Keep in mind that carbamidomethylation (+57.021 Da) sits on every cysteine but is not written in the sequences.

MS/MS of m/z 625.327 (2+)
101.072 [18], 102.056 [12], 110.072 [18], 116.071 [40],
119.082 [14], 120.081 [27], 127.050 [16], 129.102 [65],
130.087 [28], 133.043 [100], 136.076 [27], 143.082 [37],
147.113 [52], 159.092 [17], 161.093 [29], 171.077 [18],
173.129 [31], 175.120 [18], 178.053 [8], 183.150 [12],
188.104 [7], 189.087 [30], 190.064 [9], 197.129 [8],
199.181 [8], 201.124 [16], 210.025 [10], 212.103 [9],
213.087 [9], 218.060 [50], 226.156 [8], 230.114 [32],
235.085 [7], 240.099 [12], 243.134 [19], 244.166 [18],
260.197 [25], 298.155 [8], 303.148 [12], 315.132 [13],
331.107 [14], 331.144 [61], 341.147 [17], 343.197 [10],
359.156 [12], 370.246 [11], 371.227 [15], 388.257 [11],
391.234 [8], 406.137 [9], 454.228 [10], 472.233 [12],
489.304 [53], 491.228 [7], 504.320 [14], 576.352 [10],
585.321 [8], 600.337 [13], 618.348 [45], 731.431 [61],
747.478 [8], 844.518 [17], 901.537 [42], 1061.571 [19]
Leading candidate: STCGLLETQIK
Confidence: firm, 99%
Elemental formula: C52H92N14O19S; Theoretical neutral mass: 1248.6384 Da; Source protein: Coiled-coil domain-containing protein 39 (CCDC39, Q9UFE4); Residues: 496-506; Precursor neutral mass: 1248.639 Da
Ions assigned:
y1 147.113
y2 260.197
y3 388.257
y4 489.304
y5 618.348
y6 731.431
y7 844.518
y8 901.537
y9 1061.571
b2 189.087
b4 406.137
y1-H2O 129.102
y1-NH3 130.087
y3-H2O 370.246
y3-NH3 371.227
y5-H2O 600.337
b2-H2O 171.077
b3-H2O 331.107
a2 161.093
CGL internal 331.144
ETQ-H2O internal 341.147
TQI internal 343.197
ETQ internal 359.156
imm(Q) 101.072
imm(E) 102.056
imm(C(cam)) 133.043

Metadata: The origin of the sample is Homo sapiens. Sample details: material: ejaculated spermatozoa. Digest: trypsin. Fragmentation technique: HCD.